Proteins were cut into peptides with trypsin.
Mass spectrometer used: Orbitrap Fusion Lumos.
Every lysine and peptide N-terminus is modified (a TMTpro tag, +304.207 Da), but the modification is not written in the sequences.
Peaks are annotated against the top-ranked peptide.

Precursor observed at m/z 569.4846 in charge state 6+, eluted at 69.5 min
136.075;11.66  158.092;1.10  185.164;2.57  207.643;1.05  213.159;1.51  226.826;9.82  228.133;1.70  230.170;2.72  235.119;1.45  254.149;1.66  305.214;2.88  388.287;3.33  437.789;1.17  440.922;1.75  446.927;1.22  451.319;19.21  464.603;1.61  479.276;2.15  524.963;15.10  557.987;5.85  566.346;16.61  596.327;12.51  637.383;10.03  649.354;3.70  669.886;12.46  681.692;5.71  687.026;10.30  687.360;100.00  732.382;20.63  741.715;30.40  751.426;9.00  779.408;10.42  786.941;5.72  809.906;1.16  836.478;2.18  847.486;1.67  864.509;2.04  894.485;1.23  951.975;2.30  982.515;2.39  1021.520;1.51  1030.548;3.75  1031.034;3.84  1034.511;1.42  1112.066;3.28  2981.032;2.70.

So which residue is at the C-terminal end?
Lysine, K.

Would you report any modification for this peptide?
No, nothing to report.

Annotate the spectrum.
y_1+ +K: 451.32
y_2+ +D: 566.35
y_3+ +A: 637.38
y_4+ +N: 751.43
y_5+ +L: 864.51
b_2++ +HK: 437.79
b_6++: 669.89
b_6+++: 446.93
b_7+++ +P: 479.28
b_8++ +H: 786.94
b_8+++: 524.96
b_9++ +V: 836.48
b_9+++: 557.99
b_10+++ +D: 596.33
b_13+++ +TGD: 687.36
b_14++ +Y: 1112.07
b_14+++: 741.72
b_15+++ +I: 779.41
y_5-NH3+: 847.49
int. IV-CO: 185.16
int. IV: 213.16
int. LN: 228.13
int. PH: 235.12
immonium Y: 136.08
intact tag: 305.21

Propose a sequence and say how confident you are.
HKAEYTPHVDTGDYIIVLNADK
How sure: 99%

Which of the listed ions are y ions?
y1, y2, y3, y4 and y5.